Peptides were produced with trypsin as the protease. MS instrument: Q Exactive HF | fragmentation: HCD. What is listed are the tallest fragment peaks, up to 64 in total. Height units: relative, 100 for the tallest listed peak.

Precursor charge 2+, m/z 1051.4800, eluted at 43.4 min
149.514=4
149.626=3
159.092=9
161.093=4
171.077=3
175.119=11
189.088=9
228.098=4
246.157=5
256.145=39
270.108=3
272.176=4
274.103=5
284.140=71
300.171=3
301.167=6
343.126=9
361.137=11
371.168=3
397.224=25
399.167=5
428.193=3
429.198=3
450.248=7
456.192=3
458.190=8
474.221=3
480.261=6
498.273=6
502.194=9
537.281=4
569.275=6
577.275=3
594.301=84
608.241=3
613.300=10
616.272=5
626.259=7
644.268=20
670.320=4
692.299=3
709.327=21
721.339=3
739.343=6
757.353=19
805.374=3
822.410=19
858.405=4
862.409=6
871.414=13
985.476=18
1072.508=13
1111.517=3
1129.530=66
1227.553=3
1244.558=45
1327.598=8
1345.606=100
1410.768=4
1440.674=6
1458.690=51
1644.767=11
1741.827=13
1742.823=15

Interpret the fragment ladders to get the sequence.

From precursor m/z 1051.4800 and charge 2+, the neutral mass comes to 2100.945 Da.

y ladder from the C-terminus, baseline water + proton = 19.018:
y1 175.119: +156.101 = R
y2 246.157: +71.038 = A
y4 450.248: +204.091 = a gap, perhaps F + G
y5 537.281: +87.033 = S
y6 594.301: +57.020 = G
y7 709.327: +115.026 = D
y8 822.410: +113.083 = L/I
y9 985.476: +163.066 = Y
y10 1072.508: +87.032 = S
y11 1129.530: +57.022 = G
y12 1244.558: +115.028 = D
y13 1345.606: +101.048 = T
y14 1458.690: +113.084 = L/I
y15 1644.767: +186.077 = W
y16 1741.827: +97.060 = P
Spacing between the final y ion and MH+: 360.13 = a gap (residues unknown)

b ladder, read from the N-terminal end, beginning with a proton (1.007):
b2 189.088: +188.081 = a gap, perhaps G + M, or S + T
b4 361.137: +172.049 = a gap, perhaps D + G
b5 458.190: +97.053 = P
b6 644.268: +186.078 = W
b7 757.353: +113.085 = L/I
b8 858.405: +101.052 = T

Sequence with mass gaps: [188.081 Da][172.049 Da]PWLTDGSYLDGS[204.091 Da]AR. Each L may be isoleucine.

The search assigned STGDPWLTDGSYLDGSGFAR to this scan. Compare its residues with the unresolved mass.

ST weighs 188.080, for the gap of 188.081.
GD weighs 172.048, for the gap of 172.049.
GF weighs 204.090, for the gap of 204.091.
Calculated mass 2100.939 Da; observed 2100.945 Da.

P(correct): 99%
Interpreted peaks: y1 = 175.12; y2 = 246.16; y4 = 450.25; y5 = 537.28; y6 = 594.30; y7 = 709.33; y8 = 822.41; y9 = 985.48; y10 = 1072.51; y11 = 1129.53; y12 = 1244.56; y13 = 1345.61; y14 = 1458.69; y15 = 1644.77; y16 = 1741.83; y16++ = 871.41; b2 = 189.09; b4 = 361.14; b5 = 458.19; b6 = 644.27; b7 = 757.35; b8 = 858.41; y6-NH3 = 577.28; y7-NH3 = 692.30; y11-H2O = 1111.52; y13-H2O = 1327.60; y14-H2O = 1440.67; y14-NH3++ = 721.34; y16-H2O++ = 862.41; b2-H2O = 171.08; b3-H2O = 228.10; b4-H2O = 343.13; b6-H2O = 626.26; b7-H2O = 739.34; a2 = 161.09; a6 = 616.27; internal-PW-CO = 256.15; internal-GDP = 270.11; internal-WL-CO = 272.18; internal-TGD = 274.10; internal-PW = 284.14; internal-WL = 300.17; internal-PWL = 397.22; internal-DPW = 399.17; internal-GDPW = 456.19; internal-PWLT = 498.27; internal-PWLTD = 613.30; internal-PWLTDG = 670.32; Imm-W = 159.09; y16 13C = 1742.82